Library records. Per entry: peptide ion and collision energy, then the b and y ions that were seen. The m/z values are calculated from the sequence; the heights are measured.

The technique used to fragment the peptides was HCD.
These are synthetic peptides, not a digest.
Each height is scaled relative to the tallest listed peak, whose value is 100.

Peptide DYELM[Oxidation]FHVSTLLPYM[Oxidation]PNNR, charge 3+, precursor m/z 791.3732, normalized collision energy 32
	175.119: 6 <y1>
	279.098: 13 <b2>
	324.150: 2 <y5^2>
	403.205: 1 <y3>
	405.682: 1 <y6^2>
	454.208: 56 <y7^2>
	500.258: 51 <y4>
	510.750: 8 <y8^2>
	521.224: 3 <b4>
	526.231: 2 <b8^2>
	647.293: 21 <y5>
	676.813: 1 <b11^2>
	810.356: 15 <y6>
	907.409: 100 <y7>
	952.387: 8 <b7>
	1020.493: 7 <y8>
	1047.511: 1 <y17^2>
	1051.455: 10 <b8>
	1138.487: 5 <b9>
	1239.535: 9 <b10>
	1321.657: 1 <y11>
	1352.619: 12 <b11>
	1465.703: 7 <b12>

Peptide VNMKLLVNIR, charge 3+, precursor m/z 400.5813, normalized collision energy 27
	175.119: 21 <y1>
	214.119: 21 <b2>
	251.161: 2 <y4^2>
	288.203: 15 <y2>
	293.673: 1 <b5^2>
	345.159: 3 <b3>
	350.215: 1 <b6^2>
	402.246: 98 <y3>
	428.292: 38 <y7^2>
	473.254: 4 <b4>
	493.813: 24 <y8^2>
	501.314: 85 <y4>
	550.834: 82 <y9^2>
	586.338: 19 <b5>
	614.398: 78 <y5>
	699.422: 17 <b6>
	727.482: 100 <y6>
	798.491: 1 <b7>
	855.577: 28 <y7>

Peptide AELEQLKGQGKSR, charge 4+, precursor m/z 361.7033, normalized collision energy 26
	175.119: 12 <y1>
	201.087: 41 <b2>
	224.137: 2 <y4^2>
	262.151: 12 <y2>
	314.171: 4 <b3>
	316.677: 15 <y6^2>
	334.533: 2 <y9^3>
	377.547: 22 <y10^3>
	380.725: 25 <y7^2>
	390.246: 2 <y3>
	435.240: 3 <b8^2>
	437.267: 20 <y8^2>
	447.267: 18 <y4>
	458.256: 12 <y12^3>
	501.296: 19 <y9^2>
	565.817: 100 <y10^2>
	571.272: 3 <b5>
	575.326: 4 <y5>
	632.347: 27 <y6>
	684.356: 2 <b6>
	760.442: 9 <y7>
	873.526: 3 <y8>

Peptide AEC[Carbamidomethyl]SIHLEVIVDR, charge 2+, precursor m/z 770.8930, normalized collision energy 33
	175.119: 73 <y1>
	201.087: 21 <b2>
	290.146: 14 <y2>
	361.118: 19 <b3>
	389.214: 15 <y3>
	448.150: 15 <b4>
	490.780: 43 <y8^2>
	502.298: 15 <y4>
	590.838: 9 <y10^2>
	601.367: 28 <y5>
	670.853: 39 <y11^2>
	698.293: 29 <b6>
	730.409: 43 <y6>
	735.375: 14 <y12^2>
	811.377: 9 <b7>
	843.493: 75 <y7>
	980.552: 100 <y8>
	1039.488: 11 <b9>
	1093.636: 12 <y9>
	1152.572: 11 <b10>
	1180.668: 15 <y10>
	1340.699: 8 <y11>
	1366.667: 17 <b12>